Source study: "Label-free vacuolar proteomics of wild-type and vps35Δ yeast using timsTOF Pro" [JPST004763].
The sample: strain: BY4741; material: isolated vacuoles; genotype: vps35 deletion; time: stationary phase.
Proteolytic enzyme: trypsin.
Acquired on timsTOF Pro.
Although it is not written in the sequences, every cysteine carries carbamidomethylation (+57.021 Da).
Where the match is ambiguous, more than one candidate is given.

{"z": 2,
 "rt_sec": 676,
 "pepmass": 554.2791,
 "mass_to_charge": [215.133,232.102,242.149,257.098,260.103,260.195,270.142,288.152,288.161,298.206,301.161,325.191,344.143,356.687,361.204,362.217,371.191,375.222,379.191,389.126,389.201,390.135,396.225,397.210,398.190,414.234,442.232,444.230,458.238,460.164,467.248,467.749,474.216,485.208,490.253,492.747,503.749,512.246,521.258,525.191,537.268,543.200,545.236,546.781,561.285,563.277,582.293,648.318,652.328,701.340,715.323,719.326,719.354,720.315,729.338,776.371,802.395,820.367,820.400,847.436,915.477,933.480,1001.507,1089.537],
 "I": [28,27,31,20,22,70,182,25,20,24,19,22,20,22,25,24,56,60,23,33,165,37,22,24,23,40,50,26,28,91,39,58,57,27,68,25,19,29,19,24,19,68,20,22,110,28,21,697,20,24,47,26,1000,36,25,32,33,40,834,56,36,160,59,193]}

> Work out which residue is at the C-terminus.
Lysine [K].

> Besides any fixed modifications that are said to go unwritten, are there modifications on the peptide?
Modifications to report: none.

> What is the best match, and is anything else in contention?
SSLTASADDLK (very high, 99%)

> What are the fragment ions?
y2+ (260.195); y3+ (375.222); y4+ (490.253); y5+ (561.285); y6+ (648.318); y7+ (719.354); y8+ (820.400); y9+ (933.480); y9++ (467.248); b3+ (288.152); b4+ (389.201); y7-H2O+ (701.340); y8-H2O+ (802.395); y9-H2O+ (915.477); y9-H2O++ (458.238); b3-H2O+ (270.142); b4-H2O+ (371.191); b5-H2O+ (442.232); b8-H2O+ (715.323); a4+ (361.204); internal-DDL (344.143); internal-SADD (389.126)